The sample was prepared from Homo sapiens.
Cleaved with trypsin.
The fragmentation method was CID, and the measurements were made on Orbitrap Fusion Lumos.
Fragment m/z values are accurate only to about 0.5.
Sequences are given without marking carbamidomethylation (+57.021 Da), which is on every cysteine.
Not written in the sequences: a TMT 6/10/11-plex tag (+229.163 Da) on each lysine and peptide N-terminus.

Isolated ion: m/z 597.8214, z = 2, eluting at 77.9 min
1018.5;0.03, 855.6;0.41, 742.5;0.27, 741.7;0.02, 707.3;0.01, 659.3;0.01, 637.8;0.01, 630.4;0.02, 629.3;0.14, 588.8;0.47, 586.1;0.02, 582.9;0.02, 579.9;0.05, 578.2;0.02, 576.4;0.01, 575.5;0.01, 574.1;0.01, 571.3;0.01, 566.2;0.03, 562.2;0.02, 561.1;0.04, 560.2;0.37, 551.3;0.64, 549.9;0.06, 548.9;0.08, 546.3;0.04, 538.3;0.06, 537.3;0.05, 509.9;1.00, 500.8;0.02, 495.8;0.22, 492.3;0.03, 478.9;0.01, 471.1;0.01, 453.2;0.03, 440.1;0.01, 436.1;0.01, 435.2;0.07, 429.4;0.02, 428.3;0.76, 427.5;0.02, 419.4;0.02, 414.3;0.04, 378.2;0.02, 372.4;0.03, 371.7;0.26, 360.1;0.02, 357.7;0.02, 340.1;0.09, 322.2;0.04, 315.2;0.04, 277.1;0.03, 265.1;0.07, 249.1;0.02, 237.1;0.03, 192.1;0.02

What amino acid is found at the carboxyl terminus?
G, glycine.

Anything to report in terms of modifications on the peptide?
None.

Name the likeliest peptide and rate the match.
FDHILYTG
Confidence: very strong

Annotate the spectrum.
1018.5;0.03 b6+, 855.6;0.41 b5+, 742.5;0.27 b4+, 741.7;0.02 ?, 707.3;0.01 ?, 659.3;0.01 ?, 637.8;0.01 ?, 630.4;0.02 b3+ iso1, 629.3;0.14 b3+, 588.8;0.47 parent-H2O++, 586.1;0.02 ?, 582.9;0.02 ?, 579.9;0.05 ?, 578.2;0.02 ?, 576.4;0.01 ?, 575.5;0.01 ?, 574.1;0.01 ?, 571.3;0.01 ?, 566.2;0.03 y5+, 562.2;0.02 ?, 561.1;0.04 ?, 560.2;0.37 b7++, 551.3;0.64 ?, 549.9;0.06 ?, 548.9;0.08 ?, 546.3;0.04 ?, 538.3;0.06 ?, 537.3;0.05 ?, 509.9;1.00 b6++, 500.8;0.02 ?, 495.8;0.22 ?, 492.3;0.03 b2+, 478.9;0.01 ?, 471.1;0.01 ?, 453.2;0.03 y4+, 440.1;0.01 ?, 436.1;0.01 y4-H2O+ iso1, 435.2;0.07 y4-H2O+, 429.4;0.02 ?, 428.3;0.76 b5++, 427.5;0.02 ?, 419.4;0.02 ?, 414.3;0.04 ?, 378.2;0.02 ?, 372.4;0.03 ?, 371.7;0.26 b4++, 360.1;0.02 ?, 357.7;0.02 ?, 340.1;0.09 y3+, 322.2;0.04 y3-H2O+, 315.2;0.04 ?, 277.1;0.03 ?, 265.1;0.07 ?, 249.1;0.02 ?, 237.1;0.03 ?, 192.1;0.02 ?

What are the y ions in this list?
y3, y4 and y5.